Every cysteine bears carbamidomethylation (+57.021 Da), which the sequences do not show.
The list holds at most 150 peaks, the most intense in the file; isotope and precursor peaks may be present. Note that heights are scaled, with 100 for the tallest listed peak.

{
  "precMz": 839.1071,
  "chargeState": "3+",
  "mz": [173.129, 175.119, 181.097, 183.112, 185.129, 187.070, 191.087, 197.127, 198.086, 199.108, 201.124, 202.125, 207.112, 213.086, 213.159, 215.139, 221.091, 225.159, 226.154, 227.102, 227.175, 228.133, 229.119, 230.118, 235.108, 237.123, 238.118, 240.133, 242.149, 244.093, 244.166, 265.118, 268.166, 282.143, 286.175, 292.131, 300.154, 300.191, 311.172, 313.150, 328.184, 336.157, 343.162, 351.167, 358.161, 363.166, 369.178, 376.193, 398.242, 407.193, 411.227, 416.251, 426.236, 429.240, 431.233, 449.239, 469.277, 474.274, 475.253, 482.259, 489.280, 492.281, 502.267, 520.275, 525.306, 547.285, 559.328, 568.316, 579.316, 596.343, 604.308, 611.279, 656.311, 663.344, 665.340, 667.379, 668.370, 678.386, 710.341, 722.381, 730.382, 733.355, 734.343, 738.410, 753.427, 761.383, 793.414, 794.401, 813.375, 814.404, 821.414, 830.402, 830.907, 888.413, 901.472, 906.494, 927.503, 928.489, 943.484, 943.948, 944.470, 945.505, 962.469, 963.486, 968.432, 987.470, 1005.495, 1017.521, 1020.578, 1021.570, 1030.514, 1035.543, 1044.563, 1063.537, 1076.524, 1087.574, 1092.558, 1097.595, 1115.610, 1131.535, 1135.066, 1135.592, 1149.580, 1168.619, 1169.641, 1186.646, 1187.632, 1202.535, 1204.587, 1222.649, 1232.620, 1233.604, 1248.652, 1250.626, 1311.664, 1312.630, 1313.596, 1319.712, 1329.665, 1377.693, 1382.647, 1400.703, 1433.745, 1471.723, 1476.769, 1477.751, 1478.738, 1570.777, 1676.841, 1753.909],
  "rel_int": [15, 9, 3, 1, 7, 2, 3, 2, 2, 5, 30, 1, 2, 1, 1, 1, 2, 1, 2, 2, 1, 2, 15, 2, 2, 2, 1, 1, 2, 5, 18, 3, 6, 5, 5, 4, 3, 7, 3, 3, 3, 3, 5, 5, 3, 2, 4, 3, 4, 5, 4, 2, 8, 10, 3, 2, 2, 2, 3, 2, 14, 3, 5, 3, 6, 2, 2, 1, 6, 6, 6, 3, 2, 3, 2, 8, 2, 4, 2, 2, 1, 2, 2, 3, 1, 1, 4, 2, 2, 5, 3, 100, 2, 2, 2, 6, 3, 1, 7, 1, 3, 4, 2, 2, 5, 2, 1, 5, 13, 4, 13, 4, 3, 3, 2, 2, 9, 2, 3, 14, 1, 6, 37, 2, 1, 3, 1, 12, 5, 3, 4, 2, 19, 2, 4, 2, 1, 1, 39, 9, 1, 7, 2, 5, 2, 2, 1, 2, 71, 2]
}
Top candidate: ALTYAPTGGIVAAPTTSLPEDIGGSR 99%
Modifications: none | Formula: C110H179N29O38 | Protein's organism: Streptomyces rimosus | Order taken from the database: P6-I10, G23-S25
Assignments: 175.12 -> y1, 376.19 -> y4, 489.28 -> y5, 604.31 -> y6, 733.36 -> y7, 830.40 -> y8, 943.48 -> y9, 1030.51 -> y10, 1232.62 -> y12, 1329.67 -> y13, 665.34 -> y13^2, 1400.70 -> y14, 1471.72 -> y15, 1222.65 -> y25^2, 185.13 -> b2, 286.18 -> b3, 449.24 -> b4, 520.28 -> b5, 945.51 -> b10, 1044.56 -> b11, 1115.61 -> b12, 1186.65 -> b13, 813.38 -> y8-NH3, 407.19 -> y8-NH3^2, 1311.66 -> y13-H2O, 1312.63 -> y13-NH3, 268.17 -> b3-H2O, 431.23 -> b4-H2O, 502.27 -> b5-H2O, 814.40 -> b9-H2O, 927.50 -> b10-H2O, 1097.60 -> b12-H2O, 1168.62 -> b13-H2O, 492.28 -> a5, 228.13 -> internal GGI, 240.13 -> internal AAP, 242.15 -> internal VAA, 282.14 -> internal PTT-H2O, 300.15 -> internal PTT, 313.15 -> internal PTGG, 336.16 -> internal TYA, 343.16 -> internal DIGG, 358.16 -> internal EDI, 426.24 -> internal PTGGI, 525.31 -> internal PTGGIV

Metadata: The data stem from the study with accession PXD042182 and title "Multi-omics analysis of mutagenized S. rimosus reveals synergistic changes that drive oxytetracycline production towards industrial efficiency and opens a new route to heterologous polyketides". Sample species: Streptomyces rimosus subsp. rimosus. Sample details: material: cells. Peptides were generated by digestion with trypsin. The experiment used Q Exactive HF as its mass spectrometer. The peak lists were processed by MaxQuant, which moves fragments of known charge to their 1+ m/z.